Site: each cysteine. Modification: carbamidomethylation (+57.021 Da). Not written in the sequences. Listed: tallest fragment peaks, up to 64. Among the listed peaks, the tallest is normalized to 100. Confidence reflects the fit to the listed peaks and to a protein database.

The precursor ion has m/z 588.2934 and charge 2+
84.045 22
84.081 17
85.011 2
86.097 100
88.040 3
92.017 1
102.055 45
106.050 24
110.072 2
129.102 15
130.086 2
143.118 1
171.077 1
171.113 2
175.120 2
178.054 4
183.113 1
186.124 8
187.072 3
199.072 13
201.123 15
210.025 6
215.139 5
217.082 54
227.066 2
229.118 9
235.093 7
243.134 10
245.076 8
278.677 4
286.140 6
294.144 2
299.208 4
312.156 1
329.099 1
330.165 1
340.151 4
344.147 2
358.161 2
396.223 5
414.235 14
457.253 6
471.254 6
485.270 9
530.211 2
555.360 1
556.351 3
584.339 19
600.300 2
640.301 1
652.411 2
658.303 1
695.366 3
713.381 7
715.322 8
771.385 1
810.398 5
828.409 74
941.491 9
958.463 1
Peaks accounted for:
* 106.050 = y1 +S
* 235.093 = y2 +E
* 171.113 = b2 +LG
* 299.208 = b3 +K
* 414.235 = b4 +D
* 485.270 = b5 +A
* 584.339 = b6 +V
* 713.381 = b7 +E
* 828.409 = b8 +D
* 941.491 = b9 +L
* 471.254 = b9++
* 88.040 = y1-H2O
* 217.082 = y2-H2O
* 330.165 = y3-H2O
* 396.223 = b4-H2O
* 695.366 = b7-H2O
* 810.398 = b8-H2O
* 143.118 = a2
* 186.124 = internal GK
* 187.072 = internal DA
* 201.123 = internal VE-CO
* 215.139 = internal LE-CO
* 227.066 = internal ED-H2O
* 229.118 = internal VE
* 243.134 = internal LE
* 245.076 = internal ED
* 286.140 = internal DAV
* 340.151 = internal EDL-H2O
* 344.147 = internal VED
* 358.161 = internal EDL
* 84.045 = imm(E-H2O)
* 84.081 = imm(K-NH3)
* 86.097 = imm(L/I)
* 102.055 = imm(E)
Candidate: LGKDAVEDLES
Assignment confidence: high, 99%
Competing matches: -
Elemental formula: C49H82N12O21
Mass error: +0.4 ppm
Share of listed intensity explained: 85%
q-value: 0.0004
Source protein: Dermcidin (DCD, P81605)
Location: 83-93
Measured neutral mass: 1174.572 Da
Specificity: one end was not made by the enzyme
Residues the ladder does not order: L1-G2

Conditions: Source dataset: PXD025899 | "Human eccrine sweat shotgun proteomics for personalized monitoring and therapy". The sample is from Homo sapiens. Recorded for this sample: material: eccrine sweat; clinical group: healthy. The digest was prepared with trypsin. For these measurements the instrument was Q Exactive Plus. Processing: isotope clusters collapsed and converted to charge 1; other peaks left as measured.